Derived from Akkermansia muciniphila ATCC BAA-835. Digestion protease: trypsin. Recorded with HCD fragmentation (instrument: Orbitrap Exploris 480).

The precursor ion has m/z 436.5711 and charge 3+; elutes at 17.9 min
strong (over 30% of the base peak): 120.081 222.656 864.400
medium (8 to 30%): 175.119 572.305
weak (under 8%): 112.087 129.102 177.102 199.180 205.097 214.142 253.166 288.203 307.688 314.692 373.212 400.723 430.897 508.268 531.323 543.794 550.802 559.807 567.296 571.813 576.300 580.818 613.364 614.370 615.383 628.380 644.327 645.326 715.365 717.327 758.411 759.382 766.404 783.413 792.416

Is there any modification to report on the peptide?
No modification to report.

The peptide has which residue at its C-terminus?
Arginine (R)

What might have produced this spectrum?
1. FGFRPSGDLRR | 99%

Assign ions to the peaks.
y3^2+ 222.656, b8 864.400, immonium F 120.081, y10-NH3^2+ 572.305, y1 175.119, y7^2+ 400.723, y10^2+ 580.818, y9-NH3^2+ 543.794, p-NH3^3+ 430.897, b4 508.268, y3-NH3^2+ 214.142, y10-H2O^2+ 571.813, b10^2+ 567.296, y7-NH3 783.413, immonium R-NH3 112.087, a2 177.102, b2 205.097

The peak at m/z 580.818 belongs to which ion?
m/z 580.818 represents y10^2+, namely the last 10 residues (GFRPSGDLRR), charge 2+.

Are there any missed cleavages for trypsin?
1 left uncut: after R10.